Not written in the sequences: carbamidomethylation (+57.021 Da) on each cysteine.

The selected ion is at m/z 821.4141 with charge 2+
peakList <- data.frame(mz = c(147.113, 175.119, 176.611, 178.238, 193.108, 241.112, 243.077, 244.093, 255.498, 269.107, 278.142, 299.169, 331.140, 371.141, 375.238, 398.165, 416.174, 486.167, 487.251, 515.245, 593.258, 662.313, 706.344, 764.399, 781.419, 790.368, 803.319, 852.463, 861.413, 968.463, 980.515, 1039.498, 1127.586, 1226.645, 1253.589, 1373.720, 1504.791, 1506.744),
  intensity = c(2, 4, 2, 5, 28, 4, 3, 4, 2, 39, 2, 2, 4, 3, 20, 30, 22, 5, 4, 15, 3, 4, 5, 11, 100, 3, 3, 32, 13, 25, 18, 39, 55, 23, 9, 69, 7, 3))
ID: HMFVFQAPPPDVTR (99%)
Molecular formula: C76H112N20O19S | Precursor mass error: +0.2 ppm | Bonds covered: 9 of 13 | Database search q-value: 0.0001 | Precursor neutral mass: 1640.814 Da
Peaks accounted for: y1 (175.119); a2 (241.112); b2 (269.107); y3 (375.238); b3-H2O (398.165); b3 (416.174); a4 (487.251); b4 (515.245); b5 (662.313); y7-NH3 (764.399); y7 (781.419); b6 (790.368); y8 (852.463); b7 (861.413); y9 (980.515); y10 (1127.586); y11 (1226.645); y12 (1373.720); y13 (1504.791)

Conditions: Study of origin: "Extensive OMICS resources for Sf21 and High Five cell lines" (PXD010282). Species in the dataset: Spodoptera frugiperda and Trichoplusia ni. Recorded for this sample: strain: High Five; material: cells; extract: tryptic peptides, high pH reversed-phase prefractionated; method: MaxQuant Andromeda peak list, HCD FTMS. Enzymatic digestion was performed using trypsin. Processing: isotope clusters collapsed and converted to charge 1; other peaks left as measured.